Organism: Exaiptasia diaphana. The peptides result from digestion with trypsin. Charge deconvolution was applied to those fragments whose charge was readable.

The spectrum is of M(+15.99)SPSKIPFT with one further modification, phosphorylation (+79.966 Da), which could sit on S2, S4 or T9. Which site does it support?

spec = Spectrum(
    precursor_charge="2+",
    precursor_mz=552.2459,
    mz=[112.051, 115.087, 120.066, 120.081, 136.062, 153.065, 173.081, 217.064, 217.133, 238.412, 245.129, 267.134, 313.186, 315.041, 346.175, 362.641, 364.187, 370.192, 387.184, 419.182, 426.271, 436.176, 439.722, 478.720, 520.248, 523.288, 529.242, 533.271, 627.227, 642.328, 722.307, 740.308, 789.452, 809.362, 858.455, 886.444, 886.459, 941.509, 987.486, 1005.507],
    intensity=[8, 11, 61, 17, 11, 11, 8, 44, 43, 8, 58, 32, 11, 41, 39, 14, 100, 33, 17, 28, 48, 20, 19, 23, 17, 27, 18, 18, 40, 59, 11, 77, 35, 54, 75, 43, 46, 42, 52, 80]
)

S2 accounts for b2 at 315.041 and y7 at 789.452, which S4 cannot do. The signal assigned to y1 at 120.066, y3 at 364.187 and b6 at 740.308 is compatible with S2 and not with T9. The site is S2: M(+15.99)S(+79.97)PSKIPFT.

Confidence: very strong, 99%
Ions assigned:
* 120.066 = y1 +T
* 267.134 = y2 +F
* 364.187 = y3 +P
* 789.452 = y7
* 315.041 = b2 +M(+15.99)S(+79.97)
* 627.227 = b5 +PSK
* 740.308 = b6 +I
* 419.182 = b7^2+ +P
* 346.175 = y3-H2O
* 217.064 = b2-H3PO4
* 529.242 = b5-H3PO4
* 642.328 = b6-H3PO4
* 370.192 = b7-H3PO4^2+
* 886.444 = b8-H3PO4
* 520.248 = p-CH4SO^2+
* 217.133 = int PF-CO
* 245.129 = int PF
* 313.186 = int PSK
* 426.271 = int PSKI
* 120.081 = imm(F)